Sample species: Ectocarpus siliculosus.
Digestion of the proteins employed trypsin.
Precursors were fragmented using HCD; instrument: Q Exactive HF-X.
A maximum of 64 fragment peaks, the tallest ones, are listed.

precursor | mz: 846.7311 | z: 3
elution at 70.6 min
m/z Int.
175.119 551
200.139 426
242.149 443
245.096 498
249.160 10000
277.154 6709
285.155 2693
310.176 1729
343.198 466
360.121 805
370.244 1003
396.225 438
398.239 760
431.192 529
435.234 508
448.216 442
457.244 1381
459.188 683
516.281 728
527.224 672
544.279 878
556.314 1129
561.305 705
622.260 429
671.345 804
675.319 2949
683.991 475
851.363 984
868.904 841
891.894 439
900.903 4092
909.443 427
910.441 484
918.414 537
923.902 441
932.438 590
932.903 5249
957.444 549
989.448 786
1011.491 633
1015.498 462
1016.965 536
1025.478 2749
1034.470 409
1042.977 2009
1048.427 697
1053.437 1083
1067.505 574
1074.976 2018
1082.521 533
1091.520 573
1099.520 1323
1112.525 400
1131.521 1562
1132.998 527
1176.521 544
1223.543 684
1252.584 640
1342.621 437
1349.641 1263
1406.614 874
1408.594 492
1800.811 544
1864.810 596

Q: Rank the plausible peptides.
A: {"IYIGNLPM[Oxidation]DVTEKDM[Oxidation]DDVFYK": "secure, 99%"}

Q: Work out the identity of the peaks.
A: 245.10 (PM[Oxidation] internal), 249.16 (a2), 277.15 (b2), 285.16 (IGN internal), 310.18 (y2), 360.12 (PM[Oxidation]D internal), 398.24 (IGNL internal), 448.22 (YIGN internal), 457.24 (y3), 459.19 (PM[Oxidation]DV internal), 544.28 (b5-NH3), 556.31 (y4), 561.31 (b5), 671.35 (y5), 900.90 (y15-CH4SO 2+), 923.90 (y15-H2O 2+), 932.90 (y15 2+), 957.44 (y16-CH4SO 2+), 989.45 (y16 2+), 1015.50 (b9-H2O), 1042.98 (y18-CH4SO 2+), 1048.43 (y8), 1074.98 (y18 2+), 1099.52 (y19-CH4SO 2+), 1112.53 (y9-CH4SO), 1131.52 (y19 2+), 1176.52 (y9), 1342.62 (y11-CH4SO), 1406.61 (y11), 1800.81 (y15-CH4SO), 1864.81 (y15)

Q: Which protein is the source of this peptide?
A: RRM domain-containing protein (Esi_0000_0324, D8LB97), residues 4 to 24.

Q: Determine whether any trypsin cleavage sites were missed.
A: Count: 1. Location: after K13.

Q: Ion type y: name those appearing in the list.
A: y2, y3, y4, y5, y8, y9, y11, y15, y16, y18 and y19.

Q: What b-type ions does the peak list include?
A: b2 and b5.